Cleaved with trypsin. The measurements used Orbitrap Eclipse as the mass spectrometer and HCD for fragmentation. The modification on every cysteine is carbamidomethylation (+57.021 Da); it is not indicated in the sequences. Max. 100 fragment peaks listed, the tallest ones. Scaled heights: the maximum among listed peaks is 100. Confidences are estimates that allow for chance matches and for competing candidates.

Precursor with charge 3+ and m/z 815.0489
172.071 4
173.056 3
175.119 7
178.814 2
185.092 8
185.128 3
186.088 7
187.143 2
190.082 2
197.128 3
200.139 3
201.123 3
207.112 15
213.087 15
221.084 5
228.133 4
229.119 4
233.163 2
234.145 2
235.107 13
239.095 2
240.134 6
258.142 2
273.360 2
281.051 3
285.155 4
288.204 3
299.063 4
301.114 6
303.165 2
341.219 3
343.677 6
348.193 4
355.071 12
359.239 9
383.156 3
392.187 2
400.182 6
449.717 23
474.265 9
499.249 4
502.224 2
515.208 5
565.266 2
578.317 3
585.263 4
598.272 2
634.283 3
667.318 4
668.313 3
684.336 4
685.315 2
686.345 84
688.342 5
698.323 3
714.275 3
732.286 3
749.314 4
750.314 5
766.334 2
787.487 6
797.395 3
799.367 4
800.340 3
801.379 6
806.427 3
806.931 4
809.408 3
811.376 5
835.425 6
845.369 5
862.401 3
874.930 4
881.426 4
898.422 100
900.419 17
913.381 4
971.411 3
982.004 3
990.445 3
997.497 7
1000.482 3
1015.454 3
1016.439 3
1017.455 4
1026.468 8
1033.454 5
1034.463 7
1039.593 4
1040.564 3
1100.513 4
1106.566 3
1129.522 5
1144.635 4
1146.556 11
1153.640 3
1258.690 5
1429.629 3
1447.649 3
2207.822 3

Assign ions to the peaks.
| m/z | ion |
|---|---|
| 175.119 | y_1 +R |
| 359.239 | y_3 +LA |
| 474.265 | y_4 +D |
| 686.345 | y_6 +PD |
| 343.677 | y_6++ |
| 801.379 | y_7 +D |
| 898.422 | y_8 +P |
| 449.717 | y_8++ |
| 997.497 | y_9 +V |
| 499.249 | y_9++ |
| 235.107 | b_2 +SF |
| 348.193 | b_3 +L |
| 634.283 | b_6 +GND |
| 749.314 | b_7 +D |
| 862.401 | b_8 +I |
| 1033.454 | b_10 +GN |
| 1146.556 | b_11 +L |
| 392.187 | y_7-H2O++ |
| 502.224 | b_5-NH3 |
| 732.286 | b_7-NH3 |
| 845.369 | b_8-NH3 |
| 1015.454 | b_10-H2O |
| 1016.439 | b_10-NH3 |
| 1129.522 | b_11-NH3 |
| 1429.629 | b_14-NH3 |
| 207.112 | a_2 |
| 172.071 | internal-GN |
| 173.056 | internal-DG |
| 185.092 | internal-PD-CO |
| 185.128 | internal-LA |
| 186.088 | internal-GQ |
| 197.128 | internal-VP |
| 200.139 | internal-NL-CO |
| 201.123 | internal-DI-CO |
| 213.087 | internal-PD |
| 228.133 | internal-NL |
| 229.119 | internal-DI |
| 285.155 | internal-LGN |
| 301.114 | internal-DGQ |
| 400.182 | internal-LGND |

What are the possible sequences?
SFLGNDDIGNLDGQVPDPDDLAR (confident, 99%)